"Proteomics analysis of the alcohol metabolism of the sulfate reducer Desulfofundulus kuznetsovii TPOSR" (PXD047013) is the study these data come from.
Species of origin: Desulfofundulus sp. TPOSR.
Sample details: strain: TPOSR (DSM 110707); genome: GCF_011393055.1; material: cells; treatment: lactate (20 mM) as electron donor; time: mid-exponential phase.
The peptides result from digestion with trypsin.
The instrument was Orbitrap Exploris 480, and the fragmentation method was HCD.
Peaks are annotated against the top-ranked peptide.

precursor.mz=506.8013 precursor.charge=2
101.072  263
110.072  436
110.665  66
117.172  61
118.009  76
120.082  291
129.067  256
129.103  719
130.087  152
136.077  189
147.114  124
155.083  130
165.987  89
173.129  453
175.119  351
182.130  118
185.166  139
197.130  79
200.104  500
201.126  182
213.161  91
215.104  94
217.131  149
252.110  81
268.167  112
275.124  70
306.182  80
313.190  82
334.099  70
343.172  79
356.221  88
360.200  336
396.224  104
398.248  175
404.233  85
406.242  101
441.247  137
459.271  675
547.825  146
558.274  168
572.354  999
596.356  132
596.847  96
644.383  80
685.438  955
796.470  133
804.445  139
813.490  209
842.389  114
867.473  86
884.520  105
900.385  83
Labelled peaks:
y1	175.119
y3	360.200
y4	459.271
y5	572.354
y6	685.438
y7	813.490
b2	129.067
b3	200.104
b5	441.247
y3-NH3	343.172
y7-NH3	796.470
a2	101.072
internal LV-CO	185.166
internal LV	213.161
internal AQI	313.190
Putative peptide: GAAQILVANR, probability 0.99
Chemical formula: C43H77N15O13 | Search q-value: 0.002 | Source protein: Shikimate dehydrogenase (NADP(+)) (aroE, A0A6N7IUL1) | Position in protein: 150-159 | Measured neutral mass: 1011.588 Da | Termini: one end was not made by the enzyme | Stretches of unproven order: G1-A2, A8-N9